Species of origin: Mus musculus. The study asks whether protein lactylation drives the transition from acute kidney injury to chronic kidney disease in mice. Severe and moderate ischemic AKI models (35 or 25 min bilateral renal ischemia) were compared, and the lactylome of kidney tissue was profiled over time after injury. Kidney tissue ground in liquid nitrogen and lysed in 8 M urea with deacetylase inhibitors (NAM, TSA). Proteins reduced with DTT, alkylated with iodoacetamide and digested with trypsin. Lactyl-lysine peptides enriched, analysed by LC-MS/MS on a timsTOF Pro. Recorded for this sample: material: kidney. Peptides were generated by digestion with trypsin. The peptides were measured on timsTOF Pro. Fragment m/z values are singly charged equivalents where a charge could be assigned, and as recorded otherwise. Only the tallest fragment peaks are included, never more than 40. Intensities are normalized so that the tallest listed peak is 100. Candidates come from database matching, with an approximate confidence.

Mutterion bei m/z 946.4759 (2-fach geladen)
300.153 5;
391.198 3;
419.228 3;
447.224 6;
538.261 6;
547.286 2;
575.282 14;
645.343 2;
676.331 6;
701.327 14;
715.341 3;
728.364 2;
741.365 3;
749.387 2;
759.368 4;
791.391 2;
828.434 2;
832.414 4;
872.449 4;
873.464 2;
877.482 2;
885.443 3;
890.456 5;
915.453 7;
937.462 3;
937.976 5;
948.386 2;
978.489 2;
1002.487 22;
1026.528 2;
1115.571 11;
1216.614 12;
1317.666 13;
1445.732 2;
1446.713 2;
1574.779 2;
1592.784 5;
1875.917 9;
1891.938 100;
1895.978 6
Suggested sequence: VEAFQTTISK[+86.0368]YFSER
Confidence: probable
Mods: hydroxyisobutyrylation on K10 | Theoretical neutral mass: 1890.9363 Da | Intensity explained: 85% | Cleavages seen: 11 of 14 | From protein: Proteasome activator complex subunit 2 (Psme2, P97372) | Measured neutral mass: 1890.937 Da
Peaks accounted for:
* 300.153 = b3
* 391.198 = y3
* 419.228 = a4
* 447.224 = b4
* 538.261 = y4
* 547.286 = a5
* 575.282 = b5
* 676.331 = b6
* 701.327 = y5
* 759.368 = b7-H2O
* 832.414 = y13++
* 872.449 = b8-H2O
* 890.456 = b8
* 915.453 = y6
* 937.462 = p-H2O++
* 937.976 = p-NH3++
* 1002.487 = y7
* 1115.571 = y8
* 1216.614 = y9
* 1317.666 = y10
* 1445.732 = y11
* 1574.779 = y12-H2O
* 1592.784 = y12
* 1891.938 = p